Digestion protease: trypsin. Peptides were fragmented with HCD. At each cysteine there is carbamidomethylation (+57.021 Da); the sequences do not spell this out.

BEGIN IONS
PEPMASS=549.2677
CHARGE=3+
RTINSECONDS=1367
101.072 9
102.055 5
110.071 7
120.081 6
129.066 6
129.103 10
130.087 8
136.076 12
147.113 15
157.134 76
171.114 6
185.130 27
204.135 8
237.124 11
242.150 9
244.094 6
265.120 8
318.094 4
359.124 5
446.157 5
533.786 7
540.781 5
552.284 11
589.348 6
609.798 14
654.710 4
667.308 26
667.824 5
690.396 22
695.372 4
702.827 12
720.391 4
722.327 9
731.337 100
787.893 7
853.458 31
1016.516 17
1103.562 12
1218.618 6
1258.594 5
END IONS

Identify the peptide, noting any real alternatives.
ALGADDSYYTARSAGK (confident)

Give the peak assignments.
internal-GA-CO at 101.072, internal-GA at 129.066, y1-H2O+ at 129.103, y1-NH3+ at 130.087, immonium Y at 136.076, y1+ at 147.113, a2+ at 157.134, internal-LG at 171.114, b2+ at 185.130, y2+ at 204.135, internal-YT-CO at 237.124, b3+ at 242.150, internal-GAD at 244.094, internal-YT at 265.120, internal-DDS at 318.094, internal-GADD at 359.124, y10++ at 552.284, y6+ at 589.348, y11++ at 609.798, y12++ at 667.308, y7+ at 690.396, y13++ at 702.827, y14-H2O++ at 722.327, y14++ at 731.337, y15++ at 787.893, y8+ at 853.458, y9+ at 1016.516, y10+ at 1103.562

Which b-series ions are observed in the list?
b2 and b3.

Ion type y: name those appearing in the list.
y1, y2, y6, y7, y8, y9, y10, y11, y12, y13, y14 and y15.

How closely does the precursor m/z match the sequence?
Since the calculated m/z is 549.2654, the error works out to +4.2 ppm.